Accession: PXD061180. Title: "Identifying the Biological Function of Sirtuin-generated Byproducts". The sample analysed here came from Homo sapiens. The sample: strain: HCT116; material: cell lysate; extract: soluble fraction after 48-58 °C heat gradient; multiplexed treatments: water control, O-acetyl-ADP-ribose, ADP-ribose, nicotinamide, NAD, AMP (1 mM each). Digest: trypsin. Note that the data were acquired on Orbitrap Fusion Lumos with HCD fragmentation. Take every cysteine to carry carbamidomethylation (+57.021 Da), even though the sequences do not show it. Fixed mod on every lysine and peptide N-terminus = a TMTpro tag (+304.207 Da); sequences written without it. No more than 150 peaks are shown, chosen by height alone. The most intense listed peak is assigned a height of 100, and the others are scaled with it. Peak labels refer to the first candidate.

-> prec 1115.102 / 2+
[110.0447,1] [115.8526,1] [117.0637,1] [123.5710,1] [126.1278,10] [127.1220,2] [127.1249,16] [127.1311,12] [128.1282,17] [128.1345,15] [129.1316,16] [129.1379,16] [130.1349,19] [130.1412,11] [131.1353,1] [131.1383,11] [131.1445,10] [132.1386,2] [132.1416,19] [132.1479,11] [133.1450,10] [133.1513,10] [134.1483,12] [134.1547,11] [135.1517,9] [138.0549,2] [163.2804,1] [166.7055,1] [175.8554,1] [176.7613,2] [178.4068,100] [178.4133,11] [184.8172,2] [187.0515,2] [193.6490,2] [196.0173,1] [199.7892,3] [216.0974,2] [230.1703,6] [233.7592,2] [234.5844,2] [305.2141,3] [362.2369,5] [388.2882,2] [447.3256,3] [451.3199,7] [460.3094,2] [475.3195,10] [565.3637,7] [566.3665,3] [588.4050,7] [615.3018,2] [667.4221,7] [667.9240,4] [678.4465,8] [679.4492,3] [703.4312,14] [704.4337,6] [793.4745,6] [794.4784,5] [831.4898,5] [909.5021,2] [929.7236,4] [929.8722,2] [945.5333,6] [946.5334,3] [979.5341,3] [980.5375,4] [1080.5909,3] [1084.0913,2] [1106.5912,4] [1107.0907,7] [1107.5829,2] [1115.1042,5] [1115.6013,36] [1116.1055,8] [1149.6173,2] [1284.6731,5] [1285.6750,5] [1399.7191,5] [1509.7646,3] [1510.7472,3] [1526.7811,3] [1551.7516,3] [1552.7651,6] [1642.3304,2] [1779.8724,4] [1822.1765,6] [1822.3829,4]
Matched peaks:
mz,ion
451.3199,y1
565.3637,y2
678.4465,y3
793.4745,y4
979.5341,y6
1080.5909,y7
1284.6731,y9
1526.7811,y11
362.2369,b1
475.3195,b2
588.4050,b3
703.4312,b4
831.4898,b5
945.5333,b6
1149.6173,b8
1551.7516,b12
1509.7646,y11-NH3
447.3256,a2
1106.5912,p-NH3++
1115.1042,p++
305.2141,intact tag
126.1278,reporter
127.1220,reporter
127.1249,reporter
127.1311,reporter
128.1282,reporter
128.1345,reporter
129.1316,reporter
129.1379,reporter
130.1349,reporter
130.1412,reporter
131.1353,reporter
131.1383,reporter
131.1445,reporter
132.1386,reporter
132.1416,reporter
132.1479,reporter
133.1450,reporter
133.1513,reporter
134.1483,reporter
134.1547,reporter
135.1517,reporter
566.3665,y2 isotope
679.4492,y3 isotope
704.4337,b4 isotope
794.4784,y4 isotope
946.5334,b6 isotope
1107.0907,p-NH3++ isotope
1107.5829,p-NH3++ 2nd isotope
1285.6750,y9 isotope
Best match: GLLDQNGFTADDINK
Chance of being right: 0.99
Also possible: n/a
Elemental formula: C85[13C]14H159N21[15N]4O32
Theoretical neutral mass: 2228.1934 Da
Intensity explained: 61%
Cleavages seen: 12 of 14
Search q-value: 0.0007
Neutral mass: 2228.189 Da